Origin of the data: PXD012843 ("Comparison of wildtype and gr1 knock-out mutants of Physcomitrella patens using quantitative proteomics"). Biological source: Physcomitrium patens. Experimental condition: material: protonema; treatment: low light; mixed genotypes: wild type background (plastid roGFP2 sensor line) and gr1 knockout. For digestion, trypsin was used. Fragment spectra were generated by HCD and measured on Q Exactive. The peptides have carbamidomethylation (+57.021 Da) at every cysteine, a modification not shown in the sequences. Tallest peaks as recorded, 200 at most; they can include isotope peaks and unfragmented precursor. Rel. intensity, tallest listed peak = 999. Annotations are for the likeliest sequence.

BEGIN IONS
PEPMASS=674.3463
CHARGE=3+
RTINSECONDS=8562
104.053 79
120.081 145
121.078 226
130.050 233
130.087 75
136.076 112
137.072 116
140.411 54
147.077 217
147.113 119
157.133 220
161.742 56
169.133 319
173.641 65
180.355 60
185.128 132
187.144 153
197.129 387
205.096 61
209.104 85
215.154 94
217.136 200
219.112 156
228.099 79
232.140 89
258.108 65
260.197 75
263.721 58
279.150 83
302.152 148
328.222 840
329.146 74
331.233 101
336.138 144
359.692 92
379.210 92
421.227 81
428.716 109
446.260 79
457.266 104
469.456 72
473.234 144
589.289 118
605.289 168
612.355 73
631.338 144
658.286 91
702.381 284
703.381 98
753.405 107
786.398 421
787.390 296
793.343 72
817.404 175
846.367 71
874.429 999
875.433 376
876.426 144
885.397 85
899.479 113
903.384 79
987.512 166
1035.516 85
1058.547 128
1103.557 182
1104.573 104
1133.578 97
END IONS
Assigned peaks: {"874.429": "y9", "875.433": "y9 isotope", "787.390": "b7-H2O", "702.381": "y7", "157.133": "a2", "817.404": "y8", "605.289": "b5", "987.512": "y10", "631.338": "y6", "185.128": "b2", "1058.547": "y11", "147.113": "y1", "136.076": "imm(Y)", "428.716": "y9-H2O++", "331.233": "y3", "703.381": "y7 isotope", "446.260": "y4", "130.087": "y1-NH3", "260.197": "y2", "329.146": "int. AEQ", "258.108": "int. ADA"}
Possible identities:
1. LAEQYLSSAALGDANADAIK: 0.99
PTMs: none | Formula: C87H141N23O32 | Explained intensity: 38% | Cleavages seen: 12 of 19 | Protein's organism: Physcomitrium patens | Measured neutral mass: 2020.017 Da | Specificity: one end was not made by the enzyme